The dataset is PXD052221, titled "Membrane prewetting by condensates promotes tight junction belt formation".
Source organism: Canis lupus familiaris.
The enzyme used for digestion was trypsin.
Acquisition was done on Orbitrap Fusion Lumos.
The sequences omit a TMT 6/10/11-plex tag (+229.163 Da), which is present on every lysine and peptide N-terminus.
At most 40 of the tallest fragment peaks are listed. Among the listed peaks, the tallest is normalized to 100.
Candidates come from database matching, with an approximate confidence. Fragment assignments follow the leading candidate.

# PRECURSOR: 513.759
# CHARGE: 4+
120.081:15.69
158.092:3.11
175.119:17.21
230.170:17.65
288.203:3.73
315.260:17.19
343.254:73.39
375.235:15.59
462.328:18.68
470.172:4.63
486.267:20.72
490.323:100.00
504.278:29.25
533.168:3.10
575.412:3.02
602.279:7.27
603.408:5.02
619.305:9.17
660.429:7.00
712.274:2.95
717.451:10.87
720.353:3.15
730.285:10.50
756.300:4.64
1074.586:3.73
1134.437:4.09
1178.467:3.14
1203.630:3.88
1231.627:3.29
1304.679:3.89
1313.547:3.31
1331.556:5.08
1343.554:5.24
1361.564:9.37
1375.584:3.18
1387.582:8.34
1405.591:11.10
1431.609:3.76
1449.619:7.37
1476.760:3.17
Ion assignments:
* 175.119 = y1
* 288.203 = y2
* 375.235 = y3
* 504.278 = y4
* 619.305 = y5
* 720.353 = y6
* 1449.619 = y13
* 343.254 = b1
* 490.323 = b2
* 603.408 = b3
* 660.429 = b4
* 717.451 = b5
* 1231.627 = b9
* 158.092 = y1-NH3
* 486.267 = y4-H2O
* 602.279 = y5-NH3
* 1431.609 = y13-H2O
* 315.260 = a1
* 462.328 = a2
* 575.412 = a3
* 1203.630 = a9
* 120.081 = immonium F
* 230.170 = cleaved tag
Proposed peptide: LFIGGLSFETTDESLR + a calcium ion in place of two protons (+37.947 Da) (site open), good, 90%
Measured neutral mass: 2051.007 Da